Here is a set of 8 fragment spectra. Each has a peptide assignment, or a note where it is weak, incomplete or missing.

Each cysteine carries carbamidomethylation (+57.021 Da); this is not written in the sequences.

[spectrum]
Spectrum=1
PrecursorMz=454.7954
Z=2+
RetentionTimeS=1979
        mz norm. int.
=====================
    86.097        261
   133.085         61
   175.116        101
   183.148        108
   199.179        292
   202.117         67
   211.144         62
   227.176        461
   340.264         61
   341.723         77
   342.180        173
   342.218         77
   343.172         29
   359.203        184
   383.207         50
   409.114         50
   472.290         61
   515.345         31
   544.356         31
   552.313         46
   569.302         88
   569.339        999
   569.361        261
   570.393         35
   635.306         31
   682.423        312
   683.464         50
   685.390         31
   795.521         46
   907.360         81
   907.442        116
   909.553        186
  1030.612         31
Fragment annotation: 175.116: y1, 359.203: y3, 472.290: y4, 569.339: y5, 682.423: y6, 341.723: y6 2+, 795.521: y7, 227.176: b2, 340.264: b3, 342.180: y3-NH3, 552.313: y5-NH3, 199.179: a2, 211.144: internal IP, 86.097: immonium L/I
ID: IIIPLPSR (90%)
PTMs: none
Precursor mass error: -10.2 ppm
Bonds covered: 6 of 7

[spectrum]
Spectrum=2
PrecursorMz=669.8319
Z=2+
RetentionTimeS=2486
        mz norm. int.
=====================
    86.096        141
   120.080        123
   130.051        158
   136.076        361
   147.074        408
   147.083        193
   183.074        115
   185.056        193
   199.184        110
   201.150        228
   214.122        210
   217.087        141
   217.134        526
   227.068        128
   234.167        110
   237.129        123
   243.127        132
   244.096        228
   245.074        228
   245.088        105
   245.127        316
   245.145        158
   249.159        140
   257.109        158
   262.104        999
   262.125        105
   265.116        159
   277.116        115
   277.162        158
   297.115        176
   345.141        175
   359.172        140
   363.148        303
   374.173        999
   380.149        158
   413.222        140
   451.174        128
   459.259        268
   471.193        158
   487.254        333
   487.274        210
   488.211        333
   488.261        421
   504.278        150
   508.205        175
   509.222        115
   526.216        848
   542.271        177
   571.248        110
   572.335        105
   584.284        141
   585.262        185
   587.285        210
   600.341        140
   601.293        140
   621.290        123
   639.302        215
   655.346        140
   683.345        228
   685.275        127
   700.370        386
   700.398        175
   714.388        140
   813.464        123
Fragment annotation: 262.104: y2, 526.216: y4, 639.302: y5, 214.122: b2, 587.285: b5, 700.370: b6, 130.051: y1-NH3, 244.096: y2-H2O, 345.141: y3-H2O, 508.205: y4-H2O, 621.290: y5-H2O, 683.345: b6-NH3, 359.172: internal NPF, 374.173: internal PFE, 380.149: internal YTD, 487.254: internal PFEL, 600.341: internal PFELI, 86.096: immonium L/I, 120.080: immonium F, 136.076: immonium Y
ID: VNPFELIYTDQ (99%)
PTMs: none
Precursor mass error: -0.8 ppm
Bonds covered: 5 of 10

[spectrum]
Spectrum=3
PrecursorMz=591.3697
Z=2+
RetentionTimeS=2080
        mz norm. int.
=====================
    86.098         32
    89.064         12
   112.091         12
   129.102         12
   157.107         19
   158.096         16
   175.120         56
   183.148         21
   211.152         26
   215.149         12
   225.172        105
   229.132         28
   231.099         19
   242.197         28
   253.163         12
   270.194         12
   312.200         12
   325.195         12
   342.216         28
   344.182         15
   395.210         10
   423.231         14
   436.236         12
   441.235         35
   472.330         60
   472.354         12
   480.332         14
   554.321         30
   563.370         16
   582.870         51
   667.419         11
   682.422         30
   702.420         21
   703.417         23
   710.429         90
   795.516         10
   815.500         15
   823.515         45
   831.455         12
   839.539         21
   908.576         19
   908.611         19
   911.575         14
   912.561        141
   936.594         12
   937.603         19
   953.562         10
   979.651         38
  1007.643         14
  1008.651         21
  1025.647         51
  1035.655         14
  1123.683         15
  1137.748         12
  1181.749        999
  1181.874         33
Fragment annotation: 175.120: y1, 472.330: y4, 702.420: y6, 815.500: y7, 912.561: y8, 1025.647: y9, 270.194: b2, 480.332: b4, 710.429: b6, 823.515: b7, 936.594: b8, 1007.643: b9, 158.096: y1-NH3, 229.132: y2-NH3, 342.216: y3-NH3, 253.163: b2-NH3, 563.370: b5-H2O, 242.197: a2, 795.516: a7, 582.870: p-NH3 2+, 1181.749: p, 344.182: internal ITE, 441.235: internal PITE, 554.321: internal PITEL, 86.098: immonium L/I
ID: RIPITELLAR (99%)
PTMs: none
Precursor mass error: -3.7 ppm
Bonds covered: 8 of 9

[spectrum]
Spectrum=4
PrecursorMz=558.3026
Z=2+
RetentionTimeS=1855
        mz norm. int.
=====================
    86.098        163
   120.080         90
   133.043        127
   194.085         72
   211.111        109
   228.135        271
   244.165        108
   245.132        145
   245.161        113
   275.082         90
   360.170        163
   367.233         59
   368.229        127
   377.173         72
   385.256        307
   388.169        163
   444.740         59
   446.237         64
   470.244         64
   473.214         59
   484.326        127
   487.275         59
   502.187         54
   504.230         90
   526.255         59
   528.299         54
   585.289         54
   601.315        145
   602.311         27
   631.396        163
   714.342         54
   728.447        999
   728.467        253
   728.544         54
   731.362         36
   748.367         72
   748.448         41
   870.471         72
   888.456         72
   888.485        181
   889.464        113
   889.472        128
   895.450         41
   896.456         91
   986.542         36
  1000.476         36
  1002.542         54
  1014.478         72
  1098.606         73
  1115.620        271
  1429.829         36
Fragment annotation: 385.256: y3, 484.326: y4, 631.396: y5, 728.447: y6, 888.485: y7, 444.740: y7 2+, 228.135: b2, 388.169: b3, 731.362: b6, 368.229: y3-NH3, 211.111: b2-NH3, 714.342: b6-NH3, 360.170: a3, 275.082: internal NC, 504.230: internal CPFV, 86.098: immonium L/I, 120.080: immonium F, 133.043: immonium C(cam)
ID: LNCPFVPIR (99%)
PTMs: only the fixed ones
Precursor mass error: -4.6 ppm
Bonds covered: 5 of 8

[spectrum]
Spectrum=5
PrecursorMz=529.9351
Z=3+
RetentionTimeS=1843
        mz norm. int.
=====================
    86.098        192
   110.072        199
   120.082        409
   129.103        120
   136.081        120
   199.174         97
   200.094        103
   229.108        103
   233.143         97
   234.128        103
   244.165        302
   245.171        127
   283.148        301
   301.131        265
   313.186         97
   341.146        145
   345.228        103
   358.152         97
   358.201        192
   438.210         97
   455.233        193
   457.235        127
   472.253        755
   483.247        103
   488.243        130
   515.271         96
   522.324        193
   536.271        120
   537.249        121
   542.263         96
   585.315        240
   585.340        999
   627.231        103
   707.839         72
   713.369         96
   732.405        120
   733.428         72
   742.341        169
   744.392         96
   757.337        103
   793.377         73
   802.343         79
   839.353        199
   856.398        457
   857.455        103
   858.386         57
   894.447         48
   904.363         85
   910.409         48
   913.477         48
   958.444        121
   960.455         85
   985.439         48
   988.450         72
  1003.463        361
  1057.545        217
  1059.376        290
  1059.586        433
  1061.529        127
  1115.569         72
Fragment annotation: 244.165: y2, 472.253: y4, 585.340: y5, 732.405: y6, 856.398: b8, 1003.463: b9, 1057.545: y9-NH3, 707.839: y12-NH3 2+, 129.103: a2, 301.131: internal YH, 358.152: internal YHG, 86.098: immonium L/I, 110.072: immonium H, 120.082: immonium F
ID: GVYHGIDNFLNNPK (90%)
PTMs: none
Precursor mass error: -0.4 ppm
Bonds covered: 4 of 13
Protein: Glutamate dehydrogenase (GLUD1_1, A0A922LP61)
Species: Schistosoma haematobium

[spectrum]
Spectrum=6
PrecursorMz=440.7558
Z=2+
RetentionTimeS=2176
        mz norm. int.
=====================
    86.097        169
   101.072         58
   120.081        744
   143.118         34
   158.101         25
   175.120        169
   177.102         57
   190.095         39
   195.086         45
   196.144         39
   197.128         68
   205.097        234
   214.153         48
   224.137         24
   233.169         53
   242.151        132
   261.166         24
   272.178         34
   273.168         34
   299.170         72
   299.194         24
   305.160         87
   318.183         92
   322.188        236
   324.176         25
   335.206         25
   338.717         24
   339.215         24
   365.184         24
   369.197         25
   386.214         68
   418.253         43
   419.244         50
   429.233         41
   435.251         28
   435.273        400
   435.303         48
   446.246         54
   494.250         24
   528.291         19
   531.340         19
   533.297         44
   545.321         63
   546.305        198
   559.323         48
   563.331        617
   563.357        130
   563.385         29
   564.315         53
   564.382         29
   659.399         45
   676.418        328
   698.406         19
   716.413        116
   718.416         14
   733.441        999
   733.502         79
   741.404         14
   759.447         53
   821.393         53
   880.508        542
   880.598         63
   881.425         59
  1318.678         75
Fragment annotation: no assignments
ID: none found

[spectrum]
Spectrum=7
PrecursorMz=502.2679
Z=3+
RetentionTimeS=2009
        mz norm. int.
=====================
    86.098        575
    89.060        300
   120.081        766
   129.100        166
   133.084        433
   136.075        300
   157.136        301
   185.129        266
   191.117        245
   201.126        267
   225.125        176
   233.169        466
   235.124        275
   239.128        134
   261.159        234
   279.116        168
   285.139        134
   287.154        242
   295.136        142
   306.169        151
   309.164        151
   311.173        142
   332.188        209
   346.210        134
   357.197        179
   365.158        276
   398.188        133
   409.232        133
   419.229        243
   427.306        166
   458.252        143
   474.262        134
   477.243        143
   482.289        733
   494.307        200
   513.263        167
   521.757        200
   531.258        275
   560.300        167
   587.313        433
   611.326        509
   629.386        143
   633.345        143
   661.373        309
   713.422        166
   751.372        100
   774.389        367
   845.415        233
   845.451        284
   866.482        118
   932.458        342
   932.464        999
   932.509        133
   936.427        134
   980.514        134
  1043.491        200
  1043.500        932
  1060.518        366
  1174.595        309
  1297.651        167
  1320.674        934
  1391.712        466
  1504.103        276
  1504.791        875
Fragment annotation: 482.289: y4, 611.326: y5, 306.169: y5 2+, 774.389: y6, 845.415: y7, 932.458: y8, 1060.518: y9, 587.313: y10 2+, 1320.674: y11, 1391.712: y12, 185.129: b2, 1043.491: y9-NH3, 521.757: y9-H2O 2+, 157.136: a2, 1504.791: p, 86.098: immonium L/I, 120.081: immonium F, 136.075: immonium Y
ID: LAFLQSAYEHGIR (99%)
PTMs: none
Precursor mass error: -1.0 ppm
Bonds covered: 9 of 12

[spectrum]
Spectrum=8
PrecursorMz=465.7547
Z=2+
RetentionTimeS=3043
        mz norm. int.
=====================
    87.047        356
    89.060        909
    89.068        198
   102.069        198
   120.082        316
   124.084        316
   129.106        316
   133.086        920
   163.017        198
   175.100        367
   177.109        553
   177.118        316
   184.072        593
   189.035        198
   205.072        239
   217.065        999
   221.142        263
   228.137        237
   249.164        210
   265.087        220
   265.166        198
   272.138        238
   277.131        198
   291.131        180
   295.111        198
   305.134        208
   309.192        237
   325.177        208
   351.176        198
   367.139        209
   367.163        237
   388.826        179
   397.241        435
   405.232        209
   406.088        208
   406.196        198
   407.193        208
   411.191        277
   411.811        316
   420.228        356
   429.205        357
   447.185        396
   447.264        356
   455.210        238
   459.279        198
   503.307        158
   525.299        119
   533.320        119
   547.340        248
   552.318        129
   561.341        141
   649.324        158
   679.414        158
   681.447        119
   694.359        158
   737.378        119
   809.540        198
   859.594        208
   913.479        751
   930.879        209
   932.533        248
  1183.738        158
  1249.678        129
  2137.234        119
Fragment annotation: no assignments
ID: none found

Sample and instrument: Species sampled: Schistosoma haematobium. Adult/egg ES from 72 h serum-free Basch culture, tegument by freeze/thaw/vortex, SEA by urea/SDS lysis; OFFGEL fractionation (24 fractions) or in-solution trypsin digest; C18 nanoLC, TripleTOF 5600 DDA (IDA, top 20). Digestion enzyme: trypsin. Spectrometer: TripleTOF 5600.